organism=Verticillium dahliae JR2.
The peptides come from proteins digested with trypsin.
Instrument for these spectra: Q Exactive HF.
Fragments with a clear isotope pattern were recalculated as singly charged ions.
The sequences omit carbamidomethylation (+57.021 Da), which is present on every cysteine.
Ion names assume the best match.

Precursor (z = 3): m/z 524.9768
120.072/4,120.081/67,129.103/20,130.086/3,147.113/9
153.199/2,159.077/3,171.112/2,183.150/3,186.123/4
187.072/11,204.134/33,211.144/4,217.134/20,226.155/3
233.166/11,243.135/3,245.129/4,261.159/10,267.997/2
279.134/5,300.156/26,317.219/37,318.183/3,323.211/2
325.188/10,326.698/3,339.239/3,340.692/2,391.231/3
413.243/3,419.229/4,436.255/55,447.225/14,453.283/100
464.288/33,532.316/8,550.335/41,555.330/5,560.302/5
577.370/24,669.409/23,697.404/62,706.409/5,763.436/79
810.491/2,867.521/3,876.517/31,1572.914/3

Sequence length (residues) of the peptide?
14 amino acid residues.

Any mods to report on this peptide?
No, nothing to report.

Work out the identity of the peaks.
453.283 = b4, 763.436 = y7, 120.081 = imm F, 697.404 = b6, 436.255 = b4-NH3, 550.335 = b5, 317.219 = y3, 204.134 = y2, 464.288 = y4, 876.517 = y8, 300.156 = internal LGE, 577.370 = y5, 669.409 = a6, 217.134 = internal PF-CO, 129.103 = y1-H2O, 447.225 = internal FLGE, 233.166 = internal FL-CO, 187.072 = internal GE, 261.159 = internal FL, 325.188 = internal PLN, 147.113 = y1, 706.409 = y6, 245.129 = internal PF, 211.144 = internal PL, 186.123 = y2-H2O, 413.243 = internal LGEL, 339.239 = b3, 318.183 = internal FLG, 226.155 = b2, 159.077 = internal GE-CO, 243.135 = internal EL, 130.086 = y1-NH3, 1572.914 = precursor, 867.521 = b8, 183.150 = internal PL-CO, 171.112 = internal LG, 810.491 = b7, 340.692 = b6-NH3 2+

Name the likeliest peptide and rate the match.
{"KPLNPFLGELFLGK": "99%"}

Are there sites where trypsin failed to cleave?
None.

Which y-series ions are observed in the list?
y1, y2, y3, y4, y5, y6, y7 and y8.

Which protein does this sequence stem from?
Uncharacterized protein (BJF96_g5127, A0A2J8E0V4), residues 100 to 113; number of other genes with the same peptide: 1.